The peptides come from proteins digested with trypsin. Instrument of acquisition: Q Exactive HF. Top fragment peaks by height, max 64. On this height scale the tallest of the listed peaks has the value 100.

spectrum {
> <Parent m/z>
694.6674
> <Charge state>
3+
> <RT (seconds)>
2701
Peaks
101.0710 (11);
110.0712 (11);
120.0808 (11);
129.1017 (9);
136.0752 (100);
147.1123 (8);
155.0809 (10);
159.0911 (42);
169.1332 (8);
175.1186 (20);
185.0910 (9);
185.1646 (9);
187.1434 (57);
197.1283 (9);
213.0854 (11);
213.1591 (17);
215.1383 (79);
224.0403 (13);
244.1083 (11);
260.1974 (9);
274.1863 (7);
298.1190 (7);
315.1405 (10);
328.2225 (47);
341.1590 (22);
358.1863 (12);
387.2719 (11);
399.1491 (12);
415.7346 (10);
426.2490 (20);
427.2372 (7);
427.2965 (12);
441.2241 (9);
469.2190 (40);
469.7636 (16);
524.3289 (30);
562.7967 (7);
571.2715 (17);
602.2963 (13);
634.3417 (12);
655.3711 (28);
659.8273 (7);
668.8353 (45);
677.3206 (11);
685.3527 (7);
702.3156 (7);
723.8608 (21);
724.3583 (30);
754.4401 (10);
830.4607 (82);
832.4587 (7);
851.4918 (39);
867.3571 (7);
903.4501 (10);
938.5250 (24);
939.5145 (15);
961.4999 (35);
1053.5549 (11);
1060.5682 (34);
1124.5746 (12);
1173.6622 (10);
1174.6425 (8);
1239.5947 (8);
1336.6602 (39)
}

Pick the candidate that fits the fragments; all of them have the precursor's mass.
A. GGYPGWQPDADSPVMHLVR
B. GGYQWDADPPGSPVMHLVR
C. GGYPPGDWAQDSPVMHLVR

Candidate A, GGYPGWQPDADSPVMHLVR.

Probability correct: 0.99
What each peak is:
175.1186,y1
274.1863,y2
387.2719,y3
524.3289,y4
655.3711,y5
754.4401,y6
851.4918,y7
426.2490,y7++
938.5250,y8
469.7636,y8++
1053.5549,y9
1124.5746,y10
562.7967,y10++
1239.5947,y11
1336.6602,y12
668.8353,y12++
602.2963,y16+++
659.8273,y12-H2O++
723.8608,y13-H2O++
724.3583,y13-NH3++
155.0809,PG internal
169.1332,PV-CO internal
185.0910,SP internal
185.1646,LV-CO internal
197.1283,PV internal
213.0854,PD internal
213.1591,LV internal
244.1083,GW internal
341.1590,PGW internal
399.1491,PDAD internal
469.2190,PGWQ internal
101.0710,imm(Q)
110.0712,imm(H)
136.0752,imm(Y)
159.0911,imm(W)
Looks chimeric with: TLIVMPVSTADIK/2 at m/z 694.40, with y1 147.1123, b2 215.1383, y2 260.1974, b3 328.2225, y6 634.3417, y8 830.4607, y9 961.4999, y10 1060.5682